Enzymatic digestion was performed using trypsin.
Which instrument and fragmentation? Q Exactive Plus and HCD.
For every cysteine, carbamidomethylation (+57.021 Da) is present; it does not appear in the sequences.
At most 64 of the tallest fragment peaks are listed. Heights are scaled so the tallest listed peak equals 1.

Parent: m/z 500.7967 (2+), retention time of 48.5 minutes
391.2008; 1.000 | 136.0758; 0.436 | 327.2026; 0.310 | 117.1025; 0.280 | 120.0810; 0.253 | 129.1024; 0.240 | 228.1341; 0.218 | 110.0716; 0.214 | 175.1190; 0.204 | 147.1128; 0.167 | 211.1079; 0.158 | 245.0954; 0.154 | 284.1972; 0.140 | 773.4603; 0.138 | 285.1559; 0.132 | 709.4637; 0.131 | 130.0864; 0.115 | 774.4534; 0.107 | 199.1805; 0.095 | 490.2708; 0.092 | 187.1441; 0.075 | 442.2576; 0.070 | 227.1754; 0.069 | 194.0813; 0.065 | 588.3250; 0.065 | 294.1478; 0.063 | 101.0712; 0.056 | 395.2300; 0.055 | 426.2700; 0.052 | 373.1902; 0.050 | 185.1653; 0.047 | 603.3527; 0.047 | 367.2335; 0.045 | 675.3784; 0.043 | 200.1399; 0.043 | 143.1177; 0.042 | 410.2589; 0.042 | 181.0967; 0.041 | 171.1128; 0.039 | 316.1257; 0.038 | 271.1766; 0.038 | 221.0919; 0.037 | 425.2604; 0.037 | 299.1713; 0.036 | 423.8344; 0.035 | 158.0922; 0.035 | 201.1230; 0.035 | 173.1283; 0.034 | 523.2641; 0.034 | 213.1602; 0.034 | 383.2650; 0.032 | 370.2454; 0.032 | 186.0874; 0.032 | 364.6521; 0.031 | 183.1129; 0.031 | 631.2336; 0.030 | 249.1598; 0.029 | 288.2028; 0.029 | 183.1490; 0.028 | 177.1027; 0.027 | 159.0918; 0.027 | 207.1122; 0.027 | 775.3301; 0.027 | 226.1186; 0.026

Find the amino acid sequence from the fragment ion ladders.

Precursor (2+) at m/z 500.7967: neutral mass 999.579 Da.

From a start of water plus a proton (19.018), the y ions read from the C-terminal end:
y1 147.1128: +128.0950 = K
y2 294.1478: +147.0350 = M(+15.99)
y3 391.2008: +97.0530 = P
y4 490.2708: +99.0700 = V
y5 603.3527: +113.0819 = L/I
y7 773.4603: +170.1076 = a gap consistent with A + V, or G + L/I
Delta mass, final y ion to intact peptide (MH+): 227.13 = a gap consistent with A + R, or L/I + N, or Q + V

b series, N-terminal residue first, counted from a proton (1.007):
b2 228.1341: +227.1268 = a gap consistent with A + R, or L/I + N, or Q + V
b3 285.1559: +57.0218 = G

The complement of y 603.3527 lies 113.08 from b 285.1559: L/I

Partial sequence: [gap 227.1268]GLLVPM(ox)K. Leu and Ile weigh the same, so both are written L.

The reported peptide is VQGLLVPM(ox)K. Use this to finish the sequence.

Gap 227.1268 -> VQ (227.127)
Whole peptide: calculated 999.579 Da, measured 999.579.

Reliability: 99%
Peak identities: 101.0712 = imm(Q) | 129.1024 = y1-H2O | 130.0864 = y1-NH3 | 147.1128 = y1 | 200.1399 = a2 | 211.1079 = b2-NH3 | 228.1341 = b2 | 284.1972 = internal GLL | 285.1559 = b3 | 294.1478 = y2 | 299.1713 = internal QGL | 327.2026 = y3-CH4SO | 373.1902 = y3-H2O | 383.2650 = internal GLLV | 391.2008 = y3 | 426.2700 = y4-CH4SO | 490.2708 = y4 | 603.3527 = y5 | 709.4637 = y7-CH4SO | 773.4603 = y7